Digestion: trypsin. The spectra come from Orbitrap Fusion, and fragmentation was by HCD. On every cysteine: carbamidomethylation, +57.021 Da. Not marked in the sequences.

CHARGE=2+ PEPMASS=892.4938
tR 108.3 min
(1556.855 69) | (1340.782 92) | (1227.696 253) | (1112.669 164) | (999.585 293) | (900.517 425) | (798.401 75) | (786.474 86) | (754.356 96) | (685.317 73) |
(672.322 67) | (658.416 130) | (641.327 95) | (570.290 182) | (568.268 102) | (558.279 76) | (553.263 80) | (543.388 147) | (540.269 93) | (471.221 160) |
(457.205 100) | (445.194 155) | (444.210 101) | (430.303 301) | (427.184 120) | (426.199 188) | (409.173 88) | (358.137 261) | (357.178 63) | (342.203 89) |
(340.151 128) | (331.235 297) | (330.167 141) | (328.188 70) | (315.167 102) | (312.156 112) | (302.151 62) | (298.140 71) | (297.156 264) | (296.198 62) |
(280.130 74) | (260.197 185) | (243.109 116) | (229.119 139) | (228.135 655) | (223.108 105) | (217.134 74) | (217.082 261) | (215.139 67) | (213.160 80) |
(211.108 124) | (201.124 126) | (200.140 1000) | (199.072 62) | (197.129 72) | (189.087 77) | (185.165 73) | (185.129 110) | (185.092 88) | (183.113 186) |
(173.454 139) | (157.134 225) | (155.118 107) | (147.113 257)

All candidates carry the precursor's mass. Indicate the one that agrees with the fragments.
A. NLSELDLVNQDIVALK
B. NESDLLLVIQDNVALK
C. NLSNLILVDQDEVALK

Final answer: A, NLSELDLVNQDIVALK.

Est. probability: 99%
Fragment assignments:
200.140 → a2
228.135 → b2
900.517 → y8
430.303 → y4
331.235 → y3
999.585 → y9
297.156 → b3-H2O
358.137 → int. NQD
217.082 → int. SE
147.113 → y1
1227.696 → y11
157.134 → int. AL-CO
426.199 → b4-H2O
183.113 → int. LS-H2O
260.197 → y2
1112.669 → y10
471.221 → int. NQDI
445.194 → int. SELD
543.388 → y5
330.167 → int. LSE
229.119 → int. LD
658.416 → y6
201.124 → int. LS
211.108 → b2-NH3
427.184 → b4-NH3
243.109 → int. NQ
312.156 → int. LSE-H2O
185.129 → int. AL
315.167 → b3
444.210 → b4
457.205 → int. VNQD
540.269 → b5-NH3
1340.782 → y12
342.203 → int. LDL
786.474 → y7
213.160 → int. LV
189.087 → int. SE-CO
185.165 → int. LV-CO
298.140 → b3-NH3
328.188 → int. DLV
1556.855 → y14
672.322 → b6
357.178 → int. QDI
199.072 → int. SE-H2O